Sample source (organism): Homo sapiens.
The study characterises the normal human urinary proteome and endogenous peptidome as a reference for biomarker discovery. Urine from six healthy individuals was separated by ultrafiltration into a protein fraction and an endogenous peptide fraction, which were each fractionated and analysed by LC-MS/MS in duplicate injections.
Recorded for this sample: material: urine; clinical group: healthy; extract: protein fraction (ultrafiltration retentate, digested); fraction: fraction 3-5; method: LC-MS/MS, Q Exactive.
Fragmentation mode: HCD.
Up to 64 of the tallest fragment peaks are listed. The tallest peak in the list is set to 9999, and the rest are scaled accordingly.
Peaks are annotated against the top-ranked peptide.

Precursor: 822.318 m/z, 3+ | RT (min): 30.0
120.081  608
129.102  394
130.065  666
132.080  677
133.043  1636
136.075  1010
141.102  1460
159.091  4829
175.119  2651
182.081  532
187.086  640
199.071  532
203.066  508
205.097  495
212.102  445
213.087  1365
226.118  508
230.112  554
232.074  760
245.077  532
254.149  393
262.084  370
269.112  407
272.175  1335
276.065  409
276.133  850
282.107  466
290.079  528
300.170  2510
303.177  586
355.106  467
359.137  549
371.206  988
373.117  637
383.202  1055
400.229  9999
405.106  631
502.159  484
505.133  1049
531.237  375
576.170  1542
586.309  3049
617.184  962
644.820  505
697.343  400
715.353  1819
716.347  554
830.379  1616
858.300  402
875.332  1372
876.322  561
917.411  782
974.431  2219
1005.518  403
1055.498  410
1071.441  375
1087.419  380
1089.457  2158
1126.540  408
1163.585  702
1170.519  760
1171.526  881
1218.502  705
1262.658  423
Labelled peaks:
175.119 → y1
303.177 → y2
400.229 → y3
586.309 → y4
715.353 → y5
830.379 → y6
917.411 → y7
974.431 → y8
1089.457 → y9
1218.502 → y10
300.170 → b2
371.206 → b3
531.237 → b4
875.332 → b7
1087.419 → b9
383.202 → y3-NH3
697.343 → y5-H2O
1071.441 → y9-H2O
858.300 → b7-NH3
272.175 → a2
203.066 → int. SD
213.087 → int. DP
226.118 → int. PQ
232.074 → int. AC(+57.02)
245.077 → int. ED
262.084 → int. C(+57.02)E-CO
276.065 → int. C(+57.02)D
290.079 → int. C(+57.02)E
373.117 → int. PDC(+57.02)
405.106 → int. DC(+57.02)E
502.159 → int. PDC(+57.02)E
505.133 → int. C(+57.02)DND
617.184 → int. PDC(+57.02)ED
133.043 → C(cam) immonium
159.091 → W immonium
Top hit: LWAC(+57.02)DNDPDC(+57.02)EDGSDEWPQR
How sure: 0.99
Alternatives: nothing close
Modifications: carbamidomethylation on C4 and carbamidomethylation on C10
Formula: C101H141N29O40S2
Bonds covered: 15 of 19
Protein match: Low-density lipoprotein receptor (LDLR, P01130)
Residues: 164-183
Observed mass: 2463.932 Da
Residues the ladder does not order: L1-W2, D5-D7, P8-D9